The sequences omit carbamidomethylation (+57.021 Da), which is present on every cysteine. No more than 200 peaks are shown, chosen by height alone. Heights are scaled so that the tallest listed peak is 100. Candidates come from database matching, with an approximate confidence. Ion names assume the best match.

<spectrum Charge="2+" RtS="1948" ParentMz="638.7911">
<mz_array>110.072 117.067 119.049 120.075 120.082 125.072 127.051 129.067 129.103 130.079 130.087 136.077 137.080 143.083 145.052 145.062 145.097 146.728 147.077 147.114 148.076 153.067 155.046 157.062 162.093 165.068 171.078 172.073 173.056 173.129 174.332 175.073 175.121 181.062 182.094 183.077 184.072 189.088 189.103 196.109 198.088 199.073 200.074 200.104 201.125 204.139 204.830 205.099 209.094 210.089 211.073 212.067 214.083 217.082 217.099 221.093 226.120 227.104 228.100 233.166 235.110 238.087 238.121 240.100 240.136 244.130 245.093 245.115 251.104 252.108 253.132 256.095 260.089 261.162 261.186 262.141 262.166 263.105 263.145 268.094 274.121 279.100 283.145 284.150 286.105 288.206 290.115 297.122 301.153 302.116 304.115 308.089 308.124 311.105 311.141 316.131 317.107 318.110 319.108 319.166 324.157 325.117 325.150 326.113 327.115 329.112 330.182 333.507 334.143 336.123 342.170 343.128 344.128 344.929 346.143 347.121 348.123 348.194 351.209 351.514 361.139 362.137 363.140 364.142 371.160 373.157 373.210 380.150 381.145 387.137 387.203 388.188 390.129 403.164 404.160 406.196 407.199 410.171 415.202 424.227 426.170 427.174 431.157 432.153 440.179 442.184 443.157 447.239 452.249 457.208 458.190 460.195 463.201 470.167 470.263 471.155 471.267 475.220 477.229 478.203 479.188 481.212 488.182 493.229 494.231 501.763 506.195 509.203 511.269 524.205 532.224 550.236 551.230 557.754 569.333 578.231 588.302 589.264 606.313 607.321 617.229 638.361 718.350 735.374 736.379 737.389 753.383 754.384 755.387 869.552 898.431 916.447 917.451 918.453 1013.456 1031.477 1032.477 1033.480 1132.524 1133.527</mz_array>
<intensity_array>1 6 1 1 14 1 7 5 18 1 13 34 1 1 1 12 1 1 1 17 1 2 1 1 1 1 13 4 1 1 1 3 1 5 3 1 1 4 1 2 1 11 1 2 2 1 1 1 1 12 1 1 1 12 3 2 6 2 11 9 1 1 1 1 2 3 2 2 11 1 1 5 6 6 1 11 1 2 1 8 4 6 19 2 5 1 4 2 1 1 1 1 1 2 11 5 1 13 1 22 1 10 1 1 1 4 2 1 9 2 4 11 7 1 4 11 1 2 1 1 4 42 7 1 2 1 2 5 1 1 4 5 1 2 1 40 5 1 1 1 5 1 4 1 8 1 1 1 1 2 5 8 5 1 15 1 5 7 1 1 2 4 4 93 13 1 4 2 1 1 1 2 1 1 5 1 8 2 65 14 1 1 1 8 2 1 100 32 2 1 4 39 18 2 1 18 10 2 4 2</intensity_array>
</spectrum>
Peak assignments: y1 +K (147.114), y2 +D (262.141), y3 +G (319.166), y4 +S (406.196), y5 +S (493.229), y6 +L (606.313), y7 +F (753.383), y8 +Y (916.447), y9 +D (1031.477), y10 +T (1132.524), b2 +GS (145.062), b4 +TD (361.139), b5 +Y (524.205), y1-H2O (129.103), y1-NH3 (130.087), y2-H2O (244.130), y2-NH3 (245.115), y3-H2O (301.153), y4-H2O (388.188), y5-H2O (475.220), y6-H2O (588.302), y7-H2O (735.374), y8-H2O (898.431), y9-H2O (1013.456), b2-H2O (127.051), b3-H2O (228.100), b4-H2O (343.128), b5-H2O (506.195), a2 (117.067), SS-CO internal (147.077), SS-H2O internal (157.062), ST-H2O internal (171.078), GD internal (173.056), LS-CO internal (173.129), SS internal (175.073), ST internal (189.088), TD-H2O internal (199.073), LS internal (201.125), TD internal (217.082), FL-CO internal (233.166), DY-CO internal (251.104), SGD internal (260.089), FL internal (261.162), DY internal (279.100), YF-CO internal (283.145), STD-H2O internal (286.105), STD internal (304.115), YF internal (311.141), FLS-H2O internal (330.182), SSGD internal (347.121), FLS internal (348.194), TDY-H2O internal (362.137), TDY internal (380.150), YFL internal (424.227), DYF internal (426.170), imm(F) (120.082), imm(Y) (136.077), imm(Y) iso1 (137.080), TD-H2O internal iso1 (200.074), DY-CO internal iso1 (252.108), FL internal iso1 (262.166), y2 iso1 (263.145), YF-CO internal iso1 (284.150), SSGD internal iso1 (348.123), TDY-H2O internal iso1 (363.140), TDY-H2O internal iso2 (364.142), y4 iso1 (407.199), DYF internal iso1 (427.174), y5 iso1 (494.231), y6 iso1 (607.321), y7-H2O iso1 (736.379), y7-H2O iso2 (737.389), y7 iso1 (754.384), y7 iso2 (755.387), y8 iso1 (917.451), y8 iso2 (918.453), y9 iso1 (1032.477), y9 iso2 (1033.480), y10 iso1 (1133.527)
Possible peptides:
1. GSTDYFLSSGDK | very high, 99%
Mods: none
Formula: C55H81N13O22
Matched intensity: 76%
Bond coverage: 10 of 11
Protein: Phytanoyl-CoA dioxygenase domain-containing protein 1 (PHYHD1, Q5SRE7)
Protein positions: 65-76
Order not shown by the fragments: G1-S2

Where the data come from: The biological material was derived from Homo sapiens. Fragmentation: HCD.